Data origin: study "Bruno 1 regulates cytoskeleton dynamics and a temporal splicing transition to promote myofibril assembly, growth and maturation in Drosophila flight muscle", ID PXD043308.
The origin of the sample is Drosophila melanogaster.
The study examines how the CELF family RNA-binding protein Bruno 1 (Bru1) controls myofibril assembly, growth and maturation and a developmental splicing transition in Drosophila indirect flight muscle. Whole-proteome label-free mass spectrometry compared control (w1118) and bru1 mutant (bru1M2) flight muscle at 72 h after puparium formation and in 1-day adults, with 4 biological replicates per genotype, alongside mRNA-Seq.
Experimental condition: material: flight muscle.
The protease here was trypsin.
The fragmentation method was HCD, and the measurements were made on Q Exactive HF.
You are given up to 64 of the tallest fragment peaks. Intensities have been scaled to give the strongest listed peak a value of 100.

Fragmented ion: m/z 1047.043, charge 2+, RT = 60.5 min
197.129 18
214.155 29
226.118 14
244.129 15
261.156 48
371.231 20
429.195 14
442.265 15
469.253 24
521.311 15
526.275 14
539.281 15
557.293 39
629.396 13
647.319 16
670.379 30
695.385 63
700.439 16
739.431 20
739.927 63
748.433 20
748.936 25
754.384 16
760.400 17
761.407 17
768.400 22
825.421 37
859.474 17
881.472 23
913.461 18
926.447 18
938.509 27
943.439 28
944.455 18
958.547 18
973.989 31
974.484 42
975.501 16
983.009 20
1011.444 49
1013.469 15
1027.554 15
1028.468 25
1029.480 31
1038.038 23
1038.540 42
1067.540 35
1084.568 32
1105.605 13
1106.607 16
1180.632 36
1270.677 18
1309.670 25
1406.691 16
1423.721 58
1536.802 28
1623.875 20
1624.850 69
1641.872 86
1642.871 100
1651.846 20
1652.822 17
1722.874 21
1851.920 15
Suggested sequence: KLEADINELEIALD(cam)HANK (40%); alternatively KLEADINELEIALDH(cam)ANK (35%)
Positional isomers that this scan does not fully resolve.
Neutral mass: 2092.071 Da
Peaks accounted for, assuming the first: y2-NH3 at 244.13 | y2 at 261.16 | b3 at 371.23 | b4 at 442.27 | y4 at 469.25 | b5-H2O at 539.28 | b5 at 557.29 | b6 at 670.38 | y6 at 754.38 | y13-NH3++ at 760.40 | y7 at 825.42 | b15++ at 881.47 | b8 at 913.46 | y16++ at 926.45 | y8 at 938.51 | b17++ at 973.99 | y17-NH3++ at 974.48 | y17++ at 983.01 | precursor-H2O++ at 1038.04 | precursor-NH3++ at 1038.54 | y9 at 1067.54 | y10 at 1180.63 | y11 at 1309.67 | y12-NH3 at 1406.69 | y12 at 1423.72 | y13 at 1536.80 | b14 at 1624.85 | y14 at 1651.85 | y15 at 1722.87 | y16 at 1851.92